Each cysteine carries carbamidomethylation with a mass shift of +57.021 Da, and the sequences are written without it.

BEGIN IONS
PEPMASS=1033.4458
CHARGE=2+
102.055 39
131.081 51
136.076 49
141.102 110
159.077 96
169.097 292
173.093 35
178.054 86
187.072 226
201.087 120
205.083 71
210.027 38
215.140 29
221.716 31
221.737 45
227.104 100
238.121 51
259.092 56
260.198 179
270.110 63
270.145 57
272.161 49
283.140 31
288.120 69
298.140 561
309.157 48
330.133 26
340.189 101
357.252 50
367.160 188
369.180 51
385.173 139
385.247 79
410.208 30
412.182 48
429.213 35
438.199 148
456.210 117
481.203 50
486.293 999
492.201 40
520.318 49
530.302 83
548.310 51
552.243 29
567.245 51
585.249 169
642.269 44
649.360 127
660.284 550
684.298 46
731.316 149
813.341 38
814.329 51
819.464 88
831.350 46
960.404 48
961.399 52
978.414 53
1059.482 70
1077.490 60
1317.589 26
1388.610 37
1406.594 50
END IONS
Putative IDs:
* QGAATSADEFVEEAPAESAEG (confidence 0.90)
Calculated monoisotopic mass: 2064.8760 Da; Mass error: +0.5 ppm; Bonds covered: 8 of 20; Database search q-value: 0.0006; Measured neutral mass: 2064.877 Da
Peaks accounted for: 298.140: int EAP | 660.284: y7 | 187.072: y2-H2O | 585.249: int PAESAE | 731.316: y8 | 385.173: int PAES | 456.210: int PAESA | 205.083: y2 | 1059.482: b11-H2O | 288.120: int AES | 270.110: int AES-H2O | 1077.490: b11 | 978.414: b10 | 961.399: b10-NH3 | 369.180: int EAPA | 814.329: b9-NH3 | 1406.594: b14 | 412.182: b5-NH3 | 960.404: b10-H2O | 684.298: b8-H2O | 831.350: b9 | 642.269: y7-H2O | 492.201: y5 | 102.055: Imm-E | 813.341: b9-H2O | 1388.610: b14-H2O | 429.213: b5 | 330.133: int EEA

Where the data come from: Cleavage enzyme: trypsin. The mass spectrometer used for acquisition was Orbitrap Fusion. Fragment m/z values are singly charged equivalents where a charge could be assigned, and as recorded otherwise.